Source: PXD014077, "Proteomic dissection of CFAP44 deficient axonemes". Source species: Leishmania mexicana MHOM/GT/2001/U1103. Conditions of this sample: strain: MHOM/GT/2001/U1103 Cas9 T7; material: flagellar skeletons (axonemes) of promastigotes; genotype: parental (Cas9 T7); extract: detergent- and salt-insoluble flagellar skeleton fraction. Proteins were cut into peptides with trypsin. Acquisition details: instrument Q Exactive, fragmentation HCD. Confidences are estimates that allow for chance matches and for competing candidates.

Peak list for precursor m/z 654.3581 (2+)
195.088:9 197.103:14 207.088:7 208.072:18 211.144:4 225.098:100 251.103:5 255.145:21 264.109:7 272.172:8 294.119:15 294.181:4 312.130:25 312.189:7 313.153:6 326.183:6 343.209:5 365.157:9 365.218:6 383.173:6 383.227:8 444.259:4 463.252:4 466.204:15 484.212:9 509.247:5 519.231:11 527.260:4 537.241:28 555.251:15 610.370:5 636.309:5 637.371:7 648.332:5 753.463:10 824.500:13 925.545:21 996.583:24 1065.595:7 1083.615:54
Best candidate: SHSATAVPLTAPR 0.99
Mods: none; Calculated mass: 1306.6993 Da; Precursor mass error: +1.8 ppm; Intensity explained: 84%; Bond coverage: 8 of 12; Protein: Uncharacterized protein (LMXM_31_0380, E9B2F9); Location: 444-456; Protein's organism: Leishmania mexicana; Precursor neutral mass: 1306.702 Da; Residues whose order the peaks leave open: S1-H2, V7-L9, P12-R13
Fragment assignments: a(2) (197.103), b(2)-H2O (207.088), internal PL (211.144), b(2) (225.098), y(2)-NH3 (255.145), y(2) (272.172), b(3)-H2O (294.119), internal PLT-H2O (294.181), b(3) (312.130), internal PLT (312.189), y(3)-NH3 (326.183), y(3) (343.209), b(4)-H2O (365.157), internal PLTA (383.227), y(4) (444.259), b(5)-H2O (466.204), b(5) (484.212), a(6) (527.260), b(6)-H2O (537.241), b(6) (555.251), b(7)-H2O (636.309), y(6)-NH3 (637.371), y(7) (753.463), y(8) (824.500), y(9) (925.545), y(10) (996.583), y(11)-H2O (1065.595), y(11) (1083.615)